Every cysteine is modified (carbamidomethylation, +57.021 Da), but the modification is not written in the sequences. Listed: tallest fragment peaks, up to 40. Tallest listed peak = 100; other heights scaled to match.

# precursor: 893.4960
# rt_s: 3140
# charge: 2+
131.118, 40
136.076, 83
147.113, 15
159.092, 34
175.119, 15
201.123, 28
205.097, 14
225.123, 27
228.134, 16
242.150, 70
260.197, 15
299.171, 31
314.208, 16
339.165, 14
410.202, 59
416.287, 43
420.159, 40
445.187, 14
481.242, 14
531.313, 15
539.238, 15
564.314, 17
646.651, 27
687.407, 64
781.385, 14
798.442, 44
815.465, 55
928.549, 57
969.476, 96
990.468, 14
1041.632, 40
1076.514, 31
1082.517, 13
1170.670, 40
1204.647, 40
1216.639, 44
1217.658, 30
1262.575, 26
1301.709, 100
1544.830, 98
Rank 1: LQGSVMELLQGVDGVIK 99%
PTMs: none | Calculated mass: 1784.9706 Da | Error: +3.8 ppm | Cleavages seen: 12 of 16 | Protein's organism: Homo sapiens | Neutral mass: 1784.977 Da | Residues whose order the peaks leave open: L1-Q2, S4-V5, G11-V12, G14-V15
Matched peaks: 1301.709 [y12]; 1544.830 [y15]; 242.150 [b2]; 687.407 [y7]; 928.549 [y9]; 815.465 [y8]; 798.442 [y8-NH3]; 416.287 [y4]; 1041.632 [y10]; 1170.670 [y11]; 299.171 [b3]; 225.123 [b2-NH3]; 147.113 [y1]; 531.313 [y5]; 260.197 [y2]

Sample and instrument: The biological source of the sample is Homo sapiens. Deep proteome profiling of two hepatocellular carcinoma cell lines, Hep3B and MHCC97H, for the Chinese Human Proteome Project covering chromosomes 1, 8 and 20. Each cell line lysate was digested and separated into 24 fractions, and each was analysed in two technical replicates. The sample: run type: fraction series; strain: Hep3B; material: cells; health: hepatocellular carcinoma; method: Q Exactive, data-dependent LC-MS/MS; fraction: fraction 16. The technique used to fragment the peptides was HCD.